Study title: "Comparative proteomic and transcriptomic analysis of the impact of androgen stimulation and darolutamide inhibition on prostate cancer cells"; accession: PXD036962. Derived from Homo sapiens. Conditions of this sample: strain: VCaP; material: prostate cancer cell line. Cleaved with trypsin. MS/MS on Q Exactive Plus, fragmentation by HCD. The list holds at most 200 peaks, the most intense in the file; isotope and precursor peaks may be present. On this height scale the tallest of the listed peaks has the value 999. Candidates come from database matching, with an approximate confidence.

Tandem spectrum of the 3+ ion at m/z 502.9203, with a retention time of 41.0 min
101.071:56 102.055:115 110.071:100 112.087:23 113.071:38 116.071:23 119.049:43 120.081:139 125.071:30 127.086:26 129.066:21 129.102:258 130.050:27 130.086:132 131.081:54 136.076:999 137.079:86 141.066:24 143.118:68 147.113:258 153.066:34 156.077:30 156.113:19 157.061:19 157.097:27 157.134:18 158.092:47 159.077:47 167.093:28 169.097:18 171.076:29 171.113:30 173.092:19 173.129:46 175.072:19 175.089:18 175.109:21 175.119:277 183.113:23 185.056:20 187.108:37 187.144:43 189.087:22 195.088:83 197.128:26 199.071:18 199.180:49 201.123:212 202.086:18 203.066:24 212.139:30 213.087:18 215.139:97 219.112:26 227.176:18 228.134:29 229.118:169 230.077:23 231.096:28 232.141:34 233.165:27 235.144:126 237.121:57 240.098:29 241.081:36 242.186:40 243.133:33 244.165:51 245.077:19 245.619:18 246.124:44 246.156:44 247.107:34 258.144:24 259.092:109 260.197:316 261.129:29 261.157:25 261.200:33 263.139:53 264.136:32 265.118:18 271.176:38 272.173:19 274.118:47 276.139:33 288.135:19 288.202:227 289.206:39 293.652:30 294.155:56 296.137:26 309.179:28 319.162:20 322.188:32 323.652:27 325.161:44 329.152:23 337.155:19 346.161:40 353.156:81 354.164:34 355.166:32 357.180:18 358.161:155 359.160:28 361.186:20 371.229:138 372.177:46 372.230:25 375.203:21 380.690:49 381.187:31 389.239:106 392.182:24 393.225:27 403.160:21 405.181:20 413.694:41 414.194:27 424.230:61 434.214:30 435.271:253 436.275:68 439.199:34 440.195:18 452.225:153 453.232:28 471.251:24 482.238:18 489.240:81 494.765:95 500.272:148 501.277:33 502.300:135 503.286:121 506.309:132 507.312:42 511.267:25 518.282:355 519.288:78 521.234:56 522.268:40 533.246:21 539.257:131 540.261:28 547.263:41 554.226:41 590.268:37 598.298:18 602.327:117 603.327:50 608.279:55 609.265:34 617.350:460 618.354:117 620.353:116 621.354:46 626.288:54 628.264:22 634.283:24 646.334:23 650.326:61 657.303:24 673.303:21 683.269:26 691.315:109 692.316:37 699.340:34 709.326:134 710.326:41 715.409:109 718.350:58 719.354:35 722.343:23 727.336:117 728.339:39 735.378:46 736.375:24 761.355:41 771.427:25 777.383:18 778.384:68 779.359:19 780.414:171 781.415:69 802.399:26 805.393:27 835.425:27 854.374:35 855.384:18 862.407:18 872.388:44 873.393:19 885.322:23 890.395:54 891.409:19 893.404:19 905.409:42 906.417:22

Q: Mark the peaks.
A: [(147.113, "y1 +K"), (260.197, "y2 +L"), (389.239, "y3 +E"), (518.282, "y4 +E"), (617.350, "y5 +V"), (309.179, "y5^2"), (780.414, "y6 +Y"), (646.334, "y11^2"), (159.077, "b2 +GT"), (353.156, "b4 +GH"), (452.225, "b5 +V"), (539.257, "b6 +S"), (626.288, "b7 +S"), (727.336, "b8 +T"), (890.395, "b9 +Y"), (129.102, "y1-18"), (130.086, "y1-17"), (242.186, "y2-18"), (371.229, "y3-18"), (500.272, "y4-18"), (141.066, "b2-18"), (434.214, "b5-18"), (261.129, "b6-18^2"), (608.279, "b7-18"), (709.326, "b8-18"), (872.388, "b9-18"), (131.081, "a2"), (325.161, "a4"), (424.230, "a5"), (598.298, "a7"), (699.340, "a8"), (862.407, "a9"), (157.061, "internal-SS-18"), (167.093, "internal-GH-28"), (169.097, "internal-VS-18"), (171.076, "internal-ST-18"), (175.072, "internal-SS"), (187.108, "internal-VS"), (189.087, "internal-ST"), (195.088, "internal-GH"), (201.123, "internal-VE-28"), (215.139, "internal-EL-28"), (229.118, "internal-VE"), (231.096, "internal-EE-28"), (235.144, "internal-YV-28"), (241.081, "internal-EE-18"), (243.133, "internal-EL"), (247.107, "internal-TY-18"), (259.092, "internal-EE"), (263.139, "internal-YV"), (265.118, "internal-TY"), (294.155, "internal-GHV"), (296.137, "internal-TGH"), (354.164, "internal-EEL-18"), (358.161, "internal-VEE"), (372.177, "internal-EEL"), (381.187, "internal-GHVS"), (392.182, "internal-YVE"), (102.055, "Imm-E"), (110.071, "Imm-H"), (136.076, "Imm-Y"), (137.079, "Imm-Y+i"), (261.200, "y2+i"), (359.160, "internal-VEE+i"), (372.230, "y3-18+i"), (453.232, "b5+i"), (501.277, "y4-18+i"), (519.288, "y4+i"), (540.261, "b6+i"), (618.354, "y5+i"), (710.326, "b8-18+i"), (728.339, "b8+i"), (781.415, "y6+i"), (873.393, "b9-18+i")]

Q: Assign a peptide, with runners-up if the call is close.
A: GTGHVSSTYVEELK (99%)

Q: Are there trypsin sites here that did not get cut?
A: Missed cleavages: none.

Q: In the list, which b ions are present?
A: b2, b4, b5, b6, b7, b8 and b9.

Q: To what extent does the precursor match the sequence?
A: The calculated m/z equals 502.9193; accordingly, the error equals +1.9 ppm.

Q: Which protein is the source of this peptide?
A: Serine/threonine-protein phosphatase 4 regulatory subunit 3B (PPP4R3B, Q5MIZ7), residues 23 to 36.